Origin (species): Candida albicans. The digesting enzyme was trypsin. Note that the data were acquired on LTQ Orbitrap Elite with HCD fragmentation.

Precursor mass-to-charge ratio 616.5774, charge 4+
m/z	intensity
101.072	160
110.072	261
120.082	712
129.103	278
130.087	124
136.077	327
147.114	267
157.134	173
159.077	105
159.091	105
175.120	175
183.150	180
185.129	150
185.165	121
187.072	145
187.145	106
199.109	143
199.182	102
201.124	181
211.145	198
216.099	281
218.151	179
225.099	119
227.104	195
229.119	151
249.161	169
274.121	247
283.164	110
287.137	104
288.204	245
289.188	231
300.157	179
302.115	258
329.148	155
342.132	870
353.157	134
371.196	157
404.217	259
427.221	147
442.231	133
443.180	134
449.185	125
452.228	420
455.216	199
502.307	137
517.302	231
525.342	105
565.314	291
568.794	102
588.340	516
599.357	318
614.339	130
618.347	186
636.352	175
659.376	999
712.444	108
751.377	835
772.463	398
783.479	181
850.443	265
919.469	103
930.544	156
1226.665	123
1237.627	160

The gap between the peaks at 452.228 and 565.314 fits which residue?
Peak-to-peak difference 113.086; matches leucine or isoleucine (L/I), residue mass 113.084.

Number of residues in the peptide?
A total of 24 residues.

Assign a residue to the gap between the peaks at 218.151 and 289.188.
They sit 71.037 apart, and that matches alanine (A) (residue mass 71.037).

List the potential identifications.
HSQVLADVSQATPEDIIAAIDAAK
Confidence: confident

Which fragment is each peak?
[(147.11, "y1"), (218.15, "y2"), (289.19, "y3"), (404.22, "y4"), (517.30, "y5"), (588.34, "y6"), (659.38, "y7"), (772.46, "y8"), (1226.67, "y12"), (225.10, "b2"), (353.16, "b3"), (452.23, "b4"), (565.31, "b5"), (283.16, "b5^2+"), (636.35, "b6"), (751.38, "b7"), (850.44, "b8"), (568.79, "b11^2+"), (1237.63, "b12"), (129.10, "y1-H2O"), (130.09, "y1-NH3"), (201.12, "y2-NH3"), (618.35, "b6-H2O"), (919.47, "b9-H2O"), (157.13, "LA-CO internal"), (159.08, "AD-CO internal"), (185.13, "LA internal"), (187.07, "AD internal"), (199.11, "TP internal"), (216.10, "SQ internal"), (227.10, "PE internal"), (229.12, "DI internal"), (287.14, "SQA internal"), (300.16, "LAD internal"), (342.13, "PED internal"), (371.20, "AAID internal"), (443.18, "TPED internal"), (455.22, "PEDI internal"), (101.07, "imm Q"), (110.07, "imm H")]

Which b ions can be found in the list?
b2, b3, b4, b5, b6, b7, b8, b11 and b12.